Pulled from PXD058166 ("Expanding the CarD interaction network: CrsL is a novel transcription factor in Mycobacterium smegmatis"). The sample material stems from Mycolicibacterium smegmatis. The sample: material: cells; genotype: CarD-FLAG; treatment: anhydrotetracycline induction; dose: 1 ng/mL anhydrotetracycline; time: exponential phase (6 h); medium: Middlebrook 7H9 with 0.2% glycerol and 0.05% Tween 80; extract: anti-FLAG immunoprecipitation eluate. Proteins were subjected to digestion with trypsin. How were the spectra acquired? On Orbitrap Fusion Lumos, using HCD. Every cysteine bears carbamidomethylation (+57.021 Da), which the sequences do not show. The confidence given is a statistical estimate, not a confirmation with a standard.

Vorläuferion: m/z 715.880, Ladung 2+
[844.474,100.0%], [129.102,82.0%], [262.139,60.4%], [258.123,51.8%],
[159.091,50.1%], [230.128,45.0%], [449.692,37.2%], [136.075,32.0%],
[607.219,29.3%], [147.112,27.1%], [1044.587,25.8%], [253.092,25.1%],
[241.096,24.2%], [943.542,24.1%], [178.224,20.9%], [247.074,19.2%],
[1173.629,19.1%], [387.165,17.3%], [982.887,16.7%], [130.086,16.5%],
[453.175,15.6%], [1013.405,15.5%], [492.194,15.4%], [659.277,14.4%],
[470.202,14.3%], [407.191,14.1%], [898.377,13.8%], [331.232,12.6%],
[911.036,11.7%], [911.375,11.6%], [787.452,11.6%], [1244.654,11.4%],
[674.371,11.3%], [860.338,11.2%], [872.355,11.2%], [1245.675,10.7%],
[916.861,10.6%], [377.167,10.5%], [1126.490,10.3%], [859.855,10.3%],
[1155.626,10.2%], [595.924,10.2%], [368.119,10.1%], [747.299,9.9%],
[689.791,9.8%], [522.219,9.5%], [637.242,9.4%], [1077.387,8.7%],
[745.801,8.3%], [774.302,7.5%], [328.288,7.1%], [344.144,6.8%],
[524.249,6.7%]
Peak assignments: y1-18 (129.102); y1-17 (130.086); y1 (147.112); imm(W) (159.091); a2 (230.128); b2 (258.123); y3 (331.232); int DVE (344.144); b3 (387.165); b4-18 (470.202); y6 (674.371); y7 (787.452); y8 (844.474); y9 (943.542); y10 (1044.587); y11-18 (1155.626); y11 (1173.629)
Possible peptides: {"WAETVGLDVELAK": "99%"}
Molecular formula: C65H103N15O21
Monoisotopic mass: 1429.7453 Da
Intensity explained: 48%
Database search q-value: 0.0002
Protein's organism: Mycolicibacterium smegmatis
Measured neutral mass: 1429.745 Da
Stretches of unproven order: W1-A2, D8-E10, L11-A12